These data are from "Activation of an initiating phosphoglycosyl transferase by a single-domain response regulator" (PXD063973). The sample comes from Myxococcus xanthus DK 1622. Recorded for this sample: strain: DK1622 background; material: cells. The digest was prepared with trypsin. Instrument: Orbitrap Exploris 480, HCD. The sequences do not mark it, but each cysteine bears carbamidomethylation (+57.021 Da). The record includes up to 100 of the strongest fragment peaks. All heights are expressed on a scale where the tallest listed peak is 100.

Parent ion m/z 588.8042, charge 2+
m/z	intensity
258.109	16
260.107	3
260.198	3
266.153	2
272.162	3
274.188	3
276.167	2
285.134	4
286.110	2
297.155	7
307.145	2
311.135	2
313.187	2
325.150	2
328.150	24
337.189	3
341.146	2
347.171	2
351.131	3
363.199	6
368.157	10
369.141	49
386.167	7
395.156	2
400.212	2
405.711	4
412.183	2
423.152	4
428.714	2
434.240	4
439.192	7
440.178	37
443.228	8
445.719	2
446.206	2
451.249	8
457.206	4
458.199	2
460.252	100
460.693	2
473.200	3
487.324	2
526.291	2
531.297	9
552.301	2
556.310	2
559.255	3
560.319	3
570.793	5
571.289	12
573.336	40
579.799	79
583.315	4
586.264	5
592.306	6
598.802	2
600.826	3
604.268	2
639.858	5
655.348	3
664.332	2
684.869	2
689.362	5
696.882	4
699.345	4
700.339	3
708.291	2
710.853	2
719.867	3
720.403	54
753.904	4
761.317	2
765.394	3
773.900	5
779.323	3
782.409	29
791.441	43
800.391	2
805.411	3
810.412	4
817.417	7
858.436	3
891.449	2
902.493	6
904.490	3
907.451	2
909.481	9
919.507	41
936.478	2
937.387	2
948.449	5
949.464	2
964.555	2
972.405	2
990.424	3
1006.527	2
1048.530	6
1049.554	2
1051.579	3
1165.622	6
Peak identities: 258.109 = b2, 276.167 = y2, 347.171 = int. QAF, 363.199 = y3, 368.157 = b3-H2O, 369.141 = b3-NH3, 386.167 = b3, 439.192 = b4-H2O, 440.178 = b4-NH3, 443.228 = y4-NH3, 451.249 = y8-H2O(2+), 457.206 = b4, 460.252 = y4, 556.310 = y5-NH3, 573.336 = y5, 579.799 = parent-H2O(2+), 586.264 = b5-H2O, 604.268 = b5, 699.345 = b6-H2O, 700.339 = b6-NH3, 720.403 = y6, 791.441 = y7, 919.507 = y8
Proposed peptides: {"QEQAFLPSTR": 0.99}
PTMs: none
Molecular formula: C51H81N15O17
Theoretical neutral mass: 1175.5935 Da
Backbone bonds with an ion: 7 of 9
Protein match: Aspartate carbamoyltransferase catalytic subunit (pyrB, Q1D6L9)
Position in protein: 222-231
Precursor neutral mass: 1175.594 Da
Order not fixed by the main ion series: Q1-E2, T9-R10